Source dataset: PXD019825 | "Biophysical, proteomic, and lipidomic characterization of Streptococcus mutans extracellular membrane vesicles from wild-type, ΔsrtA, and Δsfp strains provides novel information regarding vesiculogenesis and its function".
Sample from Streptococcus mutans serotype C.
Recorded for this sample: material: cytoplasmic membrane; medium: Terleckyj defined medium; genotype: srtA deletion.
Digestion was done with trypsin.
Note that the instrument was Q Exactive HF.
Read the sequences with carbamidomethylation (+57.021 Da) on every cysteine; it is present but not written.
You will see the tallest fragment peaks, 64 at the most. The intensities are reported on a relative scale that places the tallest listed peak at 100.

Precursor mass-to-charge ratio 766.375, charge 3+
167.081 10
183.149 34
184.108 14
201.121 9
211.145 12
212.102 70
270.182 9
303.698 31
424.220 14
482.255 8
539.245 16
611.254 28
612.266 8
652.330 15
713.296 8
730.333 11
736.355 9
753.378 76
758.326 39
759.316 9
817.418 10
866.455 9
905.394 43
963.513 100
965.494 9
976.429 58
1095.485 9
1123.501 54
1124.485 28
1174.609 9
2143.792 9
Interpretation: DIMNHFFAFPNPITLDNYK, 99%
Intensity explained: 82%
Bonds covered: 11 of 18
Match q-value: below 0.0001
From protein: Multiple sugar-binding transport system permease protein MsmG (msmG, Q00751)
Position in protein: 40-58
Taxon: Streptococcus mutans
Precursor neutral mass: 2296.103 Da
Residues whose order the peaks leave open: D1-H5, P10-N11, N17-K19
Peak labels:
  963.51 y8
  753.38 y6
  212.10 int(PN)
  976.43 b8
  1123.50 b9
  905.39 b7
  758.33 b6
  183.15 int(PI-CO)
  611.25 b5
  539.25 y4
  652.33 y5
  424.22 y3
  184.11 int(PN-CO)
  211.15 int(PI)
  730.33 a6
  1174.61 y10
  866.46 y7
  736.36 y6-NH3
  201.12 a2
  482.26 y8²⁺